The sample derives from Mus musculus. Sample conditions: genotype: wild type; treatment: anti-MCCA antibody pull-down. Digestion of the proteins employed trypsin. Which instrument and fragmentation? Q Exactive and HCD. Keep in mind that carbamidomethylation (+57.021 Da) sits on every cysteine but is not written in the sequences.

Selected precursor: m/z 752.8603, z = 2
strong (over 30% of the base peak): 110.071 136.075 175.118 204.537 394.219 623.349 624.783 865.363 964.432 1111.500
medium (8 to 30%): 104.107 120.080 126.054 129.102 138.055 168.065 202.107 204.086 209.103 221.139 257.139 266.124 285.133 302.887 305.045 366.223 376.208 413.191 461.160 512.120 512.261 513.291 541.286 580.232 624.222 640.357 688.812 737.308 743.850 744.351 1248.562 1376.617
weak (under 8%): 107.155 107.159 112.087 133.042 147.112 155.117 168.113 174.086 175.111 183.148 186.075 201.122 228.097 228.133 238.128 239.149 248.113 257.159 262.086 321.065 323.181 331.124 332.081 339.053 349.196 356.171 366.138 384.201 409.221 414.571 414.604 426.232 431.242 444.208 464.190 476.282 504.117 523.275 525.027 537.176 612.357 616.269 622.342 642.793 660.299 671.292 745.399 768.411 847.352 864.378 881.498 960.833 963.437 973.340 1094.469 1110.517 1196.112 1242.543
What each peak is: 175.118 y(1); 464.190 y(3); 624.222 y(4); 737.308 y(5); 865.363 y(6); 964.432 y(7); 1111.500 y(8); 1248.562 y(9); 624.783 y(9)^2; 660.299 y(10)^2; 1376.617 y(11); 688.812 y(11)^2; 257.159 b(3); 394.219 b(4); 541.286 b(5); 640.357 b(6); 768.411 b(7); 881.498 b(8); 1094.469 y(8)-NH3; 616.269 y(9)-NH3^2; 168.113 b(2)-H2O; 239.149 b(3)-H2O; 376.208 b(4)-H2O; 523.275 b(5)-H2O; 622.342 b(6)-H2O; 512.261 b(9)-H2O^2; 366.223 a(4); 513.291 a(5); 612.357 a(6); 743.850 precursor-H2O^2; 744.351 precursor-NH3^2; 209.103 AH internal; 228.133 VQ internal; 257.139 HF-CO internal; 266.124 GAH internal; 285.133 HF internal; 321.065 CC internal; 356.171 AHF internal; 384.201 HFV internal; 413.191 GAHF internal; 110.071 Imm-H; 112.087 Imm-R-NH3; 120.080 Imm-F; 133.042 Imm-C(cam)
First choice: KGAHFVQLCCQ[Deamidated]R [near certain]
Precursor error: -1.0 ppm | Matched intensity: 60% | Protein match: Methylcrotonoyl-CoA carboxylase beta chain, mitochondrial (Mccc2, Q3ULD5) | Position in protein: 383-394